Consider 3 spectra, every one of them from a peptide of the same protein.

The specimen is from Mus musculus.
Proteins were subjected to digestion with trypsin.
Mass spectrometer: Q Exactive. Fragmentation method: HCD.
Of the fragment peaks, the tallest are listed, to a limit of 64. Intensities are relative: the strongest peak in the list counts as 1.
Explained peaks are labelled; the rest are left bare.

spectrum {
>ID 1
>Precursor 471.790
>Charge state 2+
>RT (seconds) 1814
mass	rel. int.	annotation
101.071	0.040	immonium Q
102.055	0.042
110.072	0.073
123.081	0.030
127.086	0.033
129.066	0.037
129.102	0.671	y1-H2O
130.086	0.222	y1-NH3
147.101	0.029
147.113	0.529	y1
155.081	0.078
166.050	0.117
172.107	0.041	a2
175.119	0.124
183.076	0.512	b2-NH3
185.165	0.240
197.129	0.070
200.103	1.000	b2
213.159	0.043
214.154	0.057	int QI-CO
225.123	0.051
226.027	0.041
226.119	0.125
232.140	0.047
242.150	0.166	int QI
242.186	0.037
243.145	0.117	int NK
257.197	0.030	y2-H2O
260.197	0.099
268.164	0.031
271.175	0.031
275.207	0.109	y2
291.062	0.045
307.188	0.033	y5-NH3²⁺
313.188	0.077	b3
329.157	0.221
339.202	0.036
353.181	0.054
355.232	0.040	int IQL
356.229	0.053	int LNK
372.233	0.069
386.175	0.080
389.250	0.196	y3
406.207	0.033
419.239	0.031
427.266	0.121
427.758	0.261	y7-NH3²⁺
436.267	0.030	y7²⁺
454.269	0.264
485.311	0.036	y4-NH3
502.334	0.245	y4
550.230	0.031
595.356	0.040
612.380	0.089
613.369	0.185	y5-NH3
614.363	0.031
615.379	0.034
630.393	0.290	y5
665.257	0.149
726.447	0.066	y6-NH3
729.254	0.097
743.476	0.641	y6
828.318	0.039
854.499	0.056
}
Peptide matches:
  AQIQLNKK, probability 99%

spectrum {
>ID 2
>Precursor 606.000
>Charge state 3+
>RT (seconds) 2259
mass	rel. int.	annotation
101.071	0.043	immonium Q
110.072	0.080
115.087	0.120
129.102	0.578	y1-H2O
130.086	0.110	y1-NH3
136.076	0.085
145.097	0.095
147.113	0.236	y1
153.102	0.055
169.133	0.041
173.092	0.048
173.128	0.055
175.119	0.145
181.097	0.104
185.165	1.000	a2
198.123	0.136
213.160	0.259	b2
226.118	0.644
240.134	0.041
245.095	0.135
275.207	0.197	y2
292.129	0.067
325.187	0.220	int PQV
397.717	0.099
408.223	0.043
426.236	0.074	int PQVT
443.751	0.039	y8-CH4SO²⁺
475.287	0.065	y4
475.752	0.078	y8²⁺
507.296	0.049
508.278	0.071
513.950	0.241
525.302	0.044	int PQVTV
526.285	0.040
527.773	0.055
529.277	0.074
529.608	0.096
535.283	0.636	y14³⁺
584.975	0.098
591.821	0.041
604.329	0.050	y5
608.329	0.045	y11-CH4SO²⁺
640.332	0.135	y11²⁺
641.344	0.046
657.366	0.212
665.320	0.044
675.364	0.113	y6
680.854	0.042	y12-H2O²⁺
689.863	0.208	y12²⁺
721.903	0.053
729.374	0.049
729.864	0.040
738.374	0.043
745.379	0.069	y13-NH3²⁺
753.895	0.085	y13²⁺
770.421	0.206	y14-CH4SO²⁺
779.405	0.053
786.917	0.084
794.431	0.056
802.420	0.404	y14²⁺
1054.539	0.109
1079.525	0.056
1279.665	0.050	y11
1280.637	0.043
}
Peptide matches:
  VIPQVTVEM[Oxidation]KAEAEKK, probability 99%

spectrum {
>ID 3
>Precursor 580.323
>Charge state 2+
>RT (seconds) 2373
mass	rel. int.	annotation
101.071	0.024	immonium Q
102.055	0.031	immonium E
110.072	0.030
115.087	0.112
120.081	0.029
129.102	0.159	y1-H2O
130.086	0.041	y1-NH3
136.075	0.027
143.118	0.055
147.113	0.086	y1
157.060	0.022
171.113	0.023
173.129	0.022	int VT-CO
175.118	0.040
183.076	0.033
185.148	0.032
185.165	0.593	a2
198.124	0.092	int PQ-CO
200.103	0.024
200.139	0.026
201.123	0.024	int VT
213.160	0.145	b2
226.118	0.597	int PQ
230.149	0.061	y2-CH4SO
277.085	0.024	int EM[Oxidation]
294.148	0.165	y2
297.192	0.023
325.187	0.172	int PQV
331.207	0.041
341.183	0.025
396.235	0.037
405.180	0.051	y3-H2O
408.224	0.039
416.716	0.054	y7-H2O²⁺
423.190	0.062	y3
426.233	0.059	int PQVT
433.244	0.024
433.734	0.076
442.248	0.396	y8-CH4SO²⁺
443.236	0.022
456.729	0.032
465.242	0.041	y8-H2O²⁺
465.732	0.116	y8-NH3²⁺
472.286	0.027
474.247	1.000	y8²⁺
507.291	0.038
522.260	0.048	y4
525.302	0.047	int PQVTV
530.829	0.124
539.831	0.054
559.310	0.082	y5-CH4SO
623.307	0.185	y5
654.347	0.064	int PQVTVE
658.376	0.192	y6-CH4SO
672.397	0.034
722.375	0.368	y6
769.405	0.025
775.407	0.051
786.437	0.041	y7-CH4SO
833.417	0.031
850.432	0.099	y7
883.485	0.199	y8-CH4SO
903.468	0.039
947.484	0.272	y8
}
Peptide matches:
  VIPQVTVEM[Oxidation]K, probability 99%

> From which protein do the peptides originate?
DNA topoisomerase 2-alpha (Top2a, Q01320).